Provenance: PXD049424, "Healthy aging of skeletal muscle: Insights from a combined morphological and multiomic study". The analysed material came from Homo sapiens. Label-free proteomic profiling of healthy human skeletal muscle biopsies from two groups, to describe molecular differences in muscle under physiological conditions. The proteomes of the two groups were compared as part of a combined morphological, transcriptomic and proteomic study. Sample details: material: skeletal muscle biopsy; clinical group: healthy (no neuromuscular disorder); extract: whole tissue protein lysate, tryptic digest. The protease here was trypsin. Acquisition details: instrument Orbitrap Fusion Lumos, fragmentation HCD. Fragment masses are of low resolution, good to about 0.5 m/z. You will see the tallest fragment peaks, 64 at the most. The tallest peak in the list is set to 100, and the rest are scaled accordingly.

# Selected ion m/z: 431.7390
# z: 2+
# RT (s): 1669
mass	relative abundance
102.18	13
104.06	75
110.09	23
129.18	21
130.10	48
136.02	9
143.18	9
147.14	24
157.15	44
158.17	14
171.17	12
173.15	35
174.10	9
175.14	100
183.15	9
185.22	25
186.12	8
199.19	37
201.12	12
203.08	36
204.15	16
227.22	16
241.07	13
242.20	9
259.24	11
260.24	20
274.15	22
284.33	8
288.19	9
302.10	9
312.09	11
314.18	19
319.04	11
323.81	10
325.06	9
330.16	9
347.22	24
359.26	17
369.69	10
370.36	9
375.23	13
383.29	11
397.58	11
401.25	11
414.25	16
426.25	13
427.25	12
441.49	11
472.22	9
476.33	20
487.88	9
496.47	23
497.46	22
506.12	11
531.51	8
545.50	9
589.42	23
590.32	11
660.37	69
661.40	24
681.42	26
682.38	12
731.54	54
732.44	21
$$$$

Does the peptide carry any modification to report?
None to report.

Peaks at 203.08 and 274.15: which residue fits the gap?
The difference is 71.07, which corresponds to alanine (A), residue mass 71.04.

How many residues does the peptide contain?
Residues: 8.

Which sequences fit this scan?
1. MAALESLK - strong, 90%

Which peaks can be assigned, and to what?
y1-H2O	129.18
y1-NH3	130.10
y1	147.14
a2	175.14
b2	203.08
y2	260.24
b3	274.15
y3	347.22
y4	476.33
y5	589.42
y5 M+1	590.32
y6	660.37
y6 M+1	661.40
y7	731.54
y7 M+1	732.44

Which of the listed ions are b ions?
b2 and b3.

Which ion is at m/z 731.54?
m/z 731.54 = y7; the last 7 residues (AALESLK), charge 1+.